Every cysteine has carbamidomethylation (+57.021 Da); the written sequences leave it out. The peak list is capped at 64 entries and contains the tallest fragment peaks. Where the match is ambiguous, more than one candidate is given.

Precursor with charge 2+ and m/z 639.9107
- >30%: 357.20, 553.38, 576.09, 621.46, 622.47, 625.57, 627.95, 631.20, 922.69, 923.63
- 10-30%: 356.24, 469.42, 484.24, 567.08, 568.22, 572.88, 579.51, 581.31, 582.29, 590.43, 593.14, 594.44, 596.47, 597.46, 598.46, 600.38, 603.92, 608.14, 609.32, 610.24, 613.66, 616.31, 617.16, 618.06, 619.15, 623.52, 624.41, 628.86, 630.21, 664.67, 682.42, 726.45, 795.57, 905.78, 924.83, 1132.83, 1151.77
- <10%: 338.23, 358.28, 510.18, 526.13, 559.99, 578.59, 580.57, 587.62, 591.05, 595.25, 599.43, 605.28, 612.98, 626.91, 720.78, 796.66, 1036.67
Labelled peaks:
y3: 357.20
y5: 553.38
y6: 682.42
y7: 795.57
y8: 923.63
y9: 1036.67
y10²⁺: 576.09
b3: 356.24
b4: 484.24
b6: 726.45
b8: 922.69
b3-H2O: 338.23
precursor-H2O²⁺: 631.20
y3 iso1: 358.28
y7 iso1: 796.66
Candidates, best first: {"KNIKLEPVPLK": 0.99}
Mods: none | Formula: C60H107N15O15 | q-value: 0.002 | Taxon: Mus musculus | Precursor neutral mass: 1277.807 Da | Order not shown by the fragments: P7-V8, P9-K11

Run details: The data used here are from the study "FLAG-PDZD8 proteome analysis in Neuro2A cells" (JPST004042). The sample analysed here came from Mus musculus. Conditions of this sample: strain: Neuro2A; material: cells; extract: anti-FLAG immunoprecipitate, SDS-PAGE separated. Enzyme used for proteolysis: trypsin. Run on LTQ Orbitrap. Fragment masses are of low resolution, good to about 0.5 m/z.